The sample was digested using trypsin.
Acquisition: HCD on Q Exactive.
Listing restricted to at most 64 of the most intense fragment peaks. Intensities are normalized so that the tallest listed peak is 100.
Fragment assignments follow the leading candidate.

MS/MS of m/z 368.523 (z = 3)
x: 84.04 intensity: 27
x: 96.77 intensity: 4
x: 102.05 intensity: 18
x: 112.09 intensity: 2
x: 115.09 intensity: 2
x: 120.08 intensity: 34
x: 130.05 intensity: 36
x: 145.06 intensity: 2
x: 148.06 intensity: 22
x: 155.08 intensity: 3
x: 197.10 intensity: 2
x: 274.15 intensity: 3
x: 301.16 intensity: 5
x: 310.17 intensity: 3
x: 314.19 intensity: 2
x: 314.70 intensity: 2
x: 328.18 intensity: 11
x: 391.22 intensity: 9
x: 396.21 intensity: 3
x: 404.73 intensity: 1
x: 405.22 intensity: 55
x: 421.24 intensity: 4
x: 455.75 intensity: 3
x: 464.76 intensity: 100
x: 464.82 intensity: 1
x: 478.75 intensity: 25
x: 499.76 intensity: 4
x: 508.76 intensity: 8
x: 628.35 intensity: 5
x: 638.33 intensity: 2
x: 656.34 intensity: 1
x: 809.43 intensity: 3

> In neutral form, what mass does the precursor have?
A neutral mass of 1102.547 Da follows from (m/z − 1.00728) × 3.

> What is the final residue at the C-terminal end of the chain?
E (glutamate).

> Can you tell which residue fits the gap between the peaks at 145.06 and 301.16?
Spacing 156.10 -> arginine (R), residue mass 156.10.

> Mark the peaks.
84.04: E-H2O immonium
102.05: E immonium
112.09: R-NH3 immonium
120.08: F immonium
130.05: y1-H2O
145.06: b2
148.06: y1
155.08: PG internal
301.16: b3
328.18: b6 2+
396.21: b8-H2O 2+
405.22: b8 2+
478.75: b9 2+
499.76: y9-H2O 2+
508.76: y9 2+
638.33: b6-NH3
656.34: PTRPGF internal
809.43: b8

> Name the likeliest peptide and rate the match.
SGRPTRPGFE
Confidence in the match: high

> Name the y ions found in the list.
y1 and y9.

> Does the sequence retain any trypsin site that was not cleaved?
There are none.

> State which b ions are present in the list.
b2, b3, b6, b8 and b9.

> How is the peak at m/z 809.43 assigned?
The annotation at m/z 809.43 is b8, which stands for the first 8 residues (SGRPTRPG), charge 1+.